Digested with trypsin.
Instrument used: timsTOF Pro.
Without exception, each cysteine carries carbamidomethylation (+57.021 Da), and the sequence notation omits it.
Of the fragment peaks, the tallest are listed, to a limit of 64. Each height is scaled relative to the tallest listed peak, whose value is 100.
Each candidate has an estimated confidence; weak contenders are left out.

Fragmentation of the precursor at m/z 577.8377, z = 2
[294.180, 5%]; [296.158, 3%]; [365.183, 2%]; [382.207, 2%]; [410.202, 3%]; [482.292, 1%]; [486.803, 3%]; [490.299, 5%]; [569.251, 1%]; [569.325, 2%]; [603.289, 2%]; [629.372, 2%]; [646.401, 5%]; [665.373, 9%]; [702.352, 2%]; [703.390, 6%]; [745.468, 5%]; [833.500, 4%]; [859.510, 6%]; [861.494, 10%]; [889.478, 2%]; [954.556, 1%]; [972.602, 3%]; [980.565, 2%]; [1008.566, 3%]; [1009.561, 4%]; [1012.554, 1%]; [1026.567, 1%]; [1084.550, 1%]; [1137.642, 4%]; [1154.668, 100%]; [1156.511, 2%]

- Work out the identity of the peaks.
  {"294.18": "y2", "296.16": "b3", "382.21": "a4", "410.20": "b4", "486.80": "y8^2", "490.30": "y4", "569.33": "precursor-NH3^2", "629.37": "y5-NH3", "646.40": "y5", "665.37": "b6", "745.47": "y6", "833.50": "a8", "859.51": "y7", "861.49": "b8", "972.60": "y8", "980.57": "a9", "1008.57": "b9", "1154.67": "precursor"}

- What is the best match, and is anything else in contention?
  [Gln->pyro-Glu]-QALNVRPVFK
Certainty: very strong, 99%

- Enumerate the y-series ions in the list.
  y2, y4, y5, y6, y7 and y8.